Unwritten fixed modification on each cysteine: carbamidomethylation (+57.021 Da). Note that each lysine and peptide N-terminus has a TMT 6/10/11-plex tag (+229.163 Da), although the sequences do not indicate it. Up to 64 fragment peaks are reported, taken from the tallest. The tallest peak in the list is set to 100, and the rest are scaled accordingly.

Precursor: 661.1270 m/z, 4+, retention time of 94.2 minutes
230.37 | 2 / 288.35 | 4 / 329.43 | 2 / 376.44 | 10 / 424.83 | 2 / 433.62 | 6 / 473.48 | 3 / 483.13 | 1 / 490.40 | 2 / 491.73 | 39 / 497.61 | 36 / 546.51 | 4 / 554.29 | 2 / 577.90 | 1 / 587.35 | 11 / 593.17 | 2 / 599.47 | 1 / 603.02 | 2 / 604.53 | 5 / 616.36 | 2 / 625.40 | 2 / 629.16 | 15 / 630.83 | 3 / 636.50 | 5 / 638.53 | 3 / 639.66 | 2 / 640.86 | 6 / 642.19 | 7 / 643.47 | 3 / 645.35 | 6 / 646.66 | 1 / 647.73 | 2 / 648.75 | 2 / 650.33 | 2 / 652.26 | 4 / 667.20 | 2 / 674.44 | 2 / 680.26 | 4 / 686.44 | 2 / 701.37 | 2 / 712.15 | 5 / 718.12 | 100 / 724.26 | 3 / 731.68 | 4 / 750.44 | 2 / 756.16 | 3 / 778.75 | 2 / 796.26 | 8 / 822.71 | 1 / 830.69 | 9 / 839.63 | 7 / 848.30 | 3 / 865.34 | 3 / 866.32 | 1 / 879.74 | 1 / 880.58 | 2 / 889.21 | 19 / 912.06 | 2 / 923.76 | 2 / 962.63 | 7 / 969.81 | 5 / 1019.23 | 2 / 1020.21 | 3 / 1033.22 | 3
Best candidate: VPPIKPNAGEESVM[Oxidation]NLDK [confident]
Mods: oxidation on M14
Molecular formula: C108[13C]12H200N25[15N]3O35S
Calculated mass: 2640.4765 Da
Intensity explained: 32%
Cleavages seen: 12 of 17
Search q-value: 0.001
Source protein: Succinate dehydrogenase [ubiquinone] flavoprotein subunit, mitochondrial (SDHA, P31040)
Taxon: Homo sapiens
Fragment assignments:
329.43  b1
376.44  y1
473.48  y2-H2O
497.61  b5++
587.35  y3-NH3
604.53  y3
636.50  b4
638.53  b8++
667.20  b9++
731.68  b10++
796.26  b11++
830.69  b12-H2O++
839.63  b12++
889.21  b13++
962.63  b14++

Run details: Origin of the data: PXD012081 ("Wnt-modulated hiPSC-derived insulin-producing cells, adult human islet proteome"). Sample origin: Homo sapiens. The sample: run type: fraction series; material: hiPSC-derived pancreatic endocrine cells and adult pancreatic islets (mixed in TMT pool); extract: basic pH reversed-phase peptide fraction. The proteins had been digested by trypsin. Instrument: Orbitrap Fusion, CID. Fragments were measured at unit resolution, so match them within 0.5 m/z.